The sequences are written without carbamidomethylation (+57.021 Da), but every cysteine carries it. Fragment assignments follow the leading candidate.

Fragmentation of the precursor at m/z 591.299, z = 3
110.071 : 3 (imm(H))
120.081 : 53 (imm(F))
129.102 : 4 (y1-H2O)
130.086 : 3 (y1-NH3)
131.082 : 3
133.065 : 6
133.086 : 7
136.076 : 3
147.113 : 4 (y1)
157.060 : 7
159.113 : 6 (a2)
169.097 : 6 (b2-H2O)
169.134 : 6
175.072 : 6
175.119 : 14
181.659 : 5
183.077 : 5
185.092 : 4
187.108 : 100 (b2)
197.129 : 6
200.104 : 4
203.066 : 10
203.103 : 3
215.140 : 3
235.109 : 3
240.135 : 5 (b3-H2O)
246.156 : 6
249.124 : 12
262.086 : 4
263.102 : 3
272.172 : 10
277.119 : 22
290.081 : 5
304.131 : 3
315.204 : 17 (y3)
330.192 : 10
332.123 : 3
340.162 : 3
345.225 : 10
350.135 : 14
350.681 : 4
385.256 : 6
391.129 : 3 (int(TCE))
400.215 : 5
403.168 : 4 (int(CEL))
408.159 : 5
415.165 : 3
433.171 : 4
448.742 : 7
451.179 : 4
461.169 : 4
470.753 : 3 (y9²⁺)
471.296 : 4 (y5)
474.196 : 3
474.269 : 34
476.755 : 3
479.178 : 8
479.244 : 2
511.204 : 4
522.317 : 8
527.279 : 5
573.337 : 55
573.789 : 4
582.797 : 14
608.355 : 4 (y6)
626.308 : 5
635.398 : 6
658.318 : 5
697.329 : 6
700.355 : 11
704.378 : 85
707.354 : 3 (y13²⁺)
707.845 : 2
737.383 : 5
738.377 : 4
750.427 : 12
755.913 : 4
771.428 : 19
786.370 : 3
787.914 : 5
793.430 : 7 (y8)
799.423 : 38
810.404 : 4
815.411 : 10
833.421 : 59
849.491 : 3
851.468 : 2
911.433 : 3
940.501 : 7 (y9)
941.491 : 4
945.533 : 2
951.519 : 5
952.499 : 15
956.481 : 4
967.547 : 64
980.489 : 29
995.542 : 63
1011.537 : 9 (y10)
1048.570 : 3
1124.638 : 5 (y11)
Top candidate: VSATCELAFGQHGVPAK
Posterior probability: 0.99
Mods: only the fixed ones; Chemical formula: C77H122N22O24S; Calculated mass: 1770.8723 Da; Bond coverage: 10 of 16; Taxon: Mycobacterium tuberculosis
Probably mixed in: SDFEMVEVAR [z=2] - 175.119: y1; 203.066: b2; 246.156: y2; 345.225: y3; 350.135: b3; 474.269: y4; 479.178: b4; 573.337: y5; 704.378: y6; 833.421: y7; 980.489: y8

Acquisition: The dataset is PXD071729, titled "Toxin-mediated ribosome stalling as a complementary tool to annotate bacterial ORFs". The sample was obtained from Mycobacterium tuberculosis H37Rv. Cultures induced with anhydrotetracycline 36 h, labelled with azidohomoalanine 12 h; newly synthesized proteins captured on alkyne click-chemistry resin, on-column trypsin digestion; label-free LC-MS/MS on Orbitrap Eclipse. Enzymatic digestion was performed using trypsin. Instrument used: Orbitrap Eclipse.